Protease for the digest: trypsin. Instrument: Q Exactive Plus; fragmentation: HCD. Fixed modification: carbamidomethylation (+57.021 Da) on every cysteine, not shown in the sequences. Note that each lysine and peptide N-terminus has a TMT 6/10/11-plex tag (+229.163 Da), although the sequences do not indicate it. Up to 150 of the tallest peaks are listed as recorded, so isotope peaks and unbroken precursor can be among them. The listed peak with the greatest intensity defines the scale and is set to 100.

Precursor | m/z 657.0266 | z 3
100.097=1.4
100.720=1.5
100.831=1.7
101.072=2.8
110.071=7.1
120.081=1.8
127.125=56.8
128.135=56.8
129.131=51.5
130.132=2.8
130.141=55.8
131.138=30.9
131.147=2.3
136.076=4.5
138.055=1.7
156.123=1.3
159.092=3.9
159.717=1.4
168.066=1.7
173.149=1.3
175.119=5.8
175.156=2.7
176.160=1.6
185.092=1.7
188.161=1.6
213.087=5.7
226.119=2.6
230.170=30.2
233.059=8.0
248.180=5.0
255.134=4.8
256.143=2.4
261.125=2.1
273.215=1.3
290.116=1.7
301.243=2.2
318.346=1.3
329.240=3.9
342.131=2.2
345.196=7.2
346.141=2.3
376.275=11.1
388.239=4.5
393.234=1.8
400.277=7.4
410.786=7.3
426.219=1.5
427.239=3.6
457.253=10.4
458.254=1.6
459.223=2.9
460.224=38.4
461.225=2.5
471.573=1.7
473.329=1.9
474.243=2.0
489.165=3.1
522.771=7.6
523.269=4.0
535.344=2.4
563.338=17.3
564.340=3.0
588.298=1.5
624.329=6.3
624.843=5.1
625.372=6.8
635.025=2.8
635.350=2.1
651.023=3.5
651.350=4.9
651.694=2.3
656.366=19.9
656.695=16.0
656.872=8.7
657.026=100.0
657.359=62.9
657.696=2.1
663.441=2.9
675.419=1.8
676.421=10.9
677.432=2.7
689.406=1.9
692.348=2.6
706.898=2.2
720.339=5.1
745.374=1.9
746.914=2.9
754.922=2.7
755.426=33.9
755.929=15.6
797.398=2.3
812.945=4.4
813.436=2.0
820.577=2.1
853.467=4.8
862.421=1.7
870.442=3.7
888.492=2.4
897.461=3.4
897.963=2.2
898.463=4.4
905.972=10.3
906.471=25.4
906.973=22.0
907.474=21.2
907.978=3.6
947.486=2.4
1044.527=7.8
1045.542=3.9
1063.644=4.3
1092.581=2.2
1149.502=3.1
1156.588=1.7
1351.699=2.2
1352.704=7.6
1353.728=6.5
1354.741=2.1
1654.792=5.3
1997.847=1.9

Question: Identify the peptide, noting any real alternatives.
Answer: DDPYWNESKK
Chance of being right: 0.99
Close rivals: none in contention

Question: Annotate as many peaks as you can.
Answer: 127.125 -> reporter, 128.135 -> reporter, 129.131 -> reporter, 130.132 -> reporter, 130.141 -> reporter, 131.138 -> reporter, 131.147 -> reporter, 136.076 -> imm. Y, 159.092 -> imm. W, 230.170 -> intact tag, 345.196 -> b1+, 376.275 -> y1+, 410.786 -> y3++, 460.224 -> b2+, 461.225 -> b2+ M+1, 625.372 -> y6++, 651.023 -> precursor-H2O+++, 651.350 -> precursor-NH3+++, 657.026 -> precursor+++, 657.359 -> precursor+++ M+1, 657.696 -> precursor+++ M+2, 692.348 -> a4+, 706.898 -> y7++, 720.339 -> b4+, 746.914 -> y8-NH3++, 755.426 -> y8++, 755.929 -> y8++ M+1, 797.398 -> b9++, 812.945 -> y9++, 1063.644 -> y5+, 1149.502 -> b7+

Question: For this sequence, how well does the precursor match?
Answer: The theoretical value, m/z 657.0260, yields a relative error of +0.9 ppm.

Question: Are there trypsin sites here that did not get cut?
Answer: 1, namely after K9.

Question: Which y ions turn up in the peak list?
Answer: y1, y3, y5, y6, y7, y8 and y9.